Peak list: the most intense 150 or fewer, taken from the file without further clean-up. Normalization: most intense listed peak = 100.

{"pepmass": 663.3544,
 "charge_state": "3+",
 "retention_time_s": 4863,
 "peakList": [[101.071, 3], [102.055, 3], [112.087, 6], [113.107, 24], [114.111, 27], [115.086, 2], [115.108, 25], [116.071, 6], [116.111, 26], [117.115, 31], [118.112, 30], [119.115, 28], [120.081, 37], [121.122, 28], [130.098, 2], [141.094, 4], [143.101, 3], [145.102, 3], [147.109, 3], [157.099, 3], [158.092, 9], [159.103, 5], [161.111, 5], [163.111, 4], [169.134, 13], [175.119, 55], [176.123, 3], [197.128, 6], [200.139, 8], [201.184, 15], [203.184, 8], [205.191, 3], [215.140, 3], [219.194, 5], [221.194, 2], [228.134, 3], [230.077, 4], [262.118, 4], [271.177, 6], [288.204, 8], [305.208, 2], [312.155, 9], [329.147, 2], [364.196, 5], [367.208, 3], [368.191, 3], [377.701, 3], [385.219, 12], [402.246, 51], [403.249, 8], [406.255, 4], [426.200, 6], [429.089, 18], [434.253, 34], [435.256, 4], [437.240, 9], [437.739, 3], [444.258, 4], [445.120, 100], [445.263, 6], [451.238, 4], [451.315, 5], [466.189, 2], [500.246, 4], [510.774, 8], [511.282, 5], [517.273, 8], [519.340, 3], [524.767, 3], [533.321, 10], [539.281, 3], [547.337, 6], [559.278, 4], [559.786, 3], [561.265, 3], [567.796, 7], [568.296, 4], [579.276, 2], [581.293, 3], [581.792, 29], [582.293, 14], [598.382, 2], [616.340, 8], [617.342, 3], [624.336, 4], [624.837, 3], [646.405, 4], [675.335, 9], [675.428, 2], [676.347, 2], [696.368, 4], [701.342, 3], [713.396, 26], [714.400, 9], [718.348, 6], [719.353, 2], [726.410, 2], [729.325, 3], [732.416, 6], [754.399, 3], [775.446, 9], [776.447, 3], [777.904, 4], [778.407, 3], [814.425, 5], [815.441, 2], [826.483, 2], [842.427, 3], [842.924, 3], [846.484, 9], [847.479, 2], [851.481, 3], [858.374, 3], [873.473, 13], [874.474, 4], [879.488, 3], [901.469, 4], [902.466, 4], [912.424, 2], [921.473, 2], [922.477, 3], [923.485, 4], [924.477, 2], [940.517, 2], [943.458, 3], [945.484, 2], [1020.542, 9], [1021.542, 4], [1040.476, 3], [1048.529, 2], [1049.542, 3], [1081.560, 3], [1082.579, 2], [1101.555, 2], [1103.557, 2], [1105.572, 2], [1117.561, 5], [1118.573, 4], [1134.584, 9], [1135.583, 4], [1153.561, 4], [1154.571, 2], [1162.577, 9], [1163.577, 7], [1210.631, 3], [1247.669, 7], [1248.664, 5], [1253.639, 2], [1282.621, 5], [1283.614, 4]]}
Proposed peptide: no reliable match

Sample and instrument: Origin (species): Rattus rattus. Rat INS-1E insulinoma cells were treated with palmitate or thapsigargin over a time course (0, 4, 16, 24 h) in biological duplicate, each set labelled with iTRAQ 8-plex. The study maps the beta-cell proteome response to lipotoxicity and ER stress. Recorded for this sample: material: INS-1E insulinoma cells; strain: INS-1E. The protease here was trypsin. Mass spectrometer: LTQ Orbitrap Velos. Fragmentation method: HCD.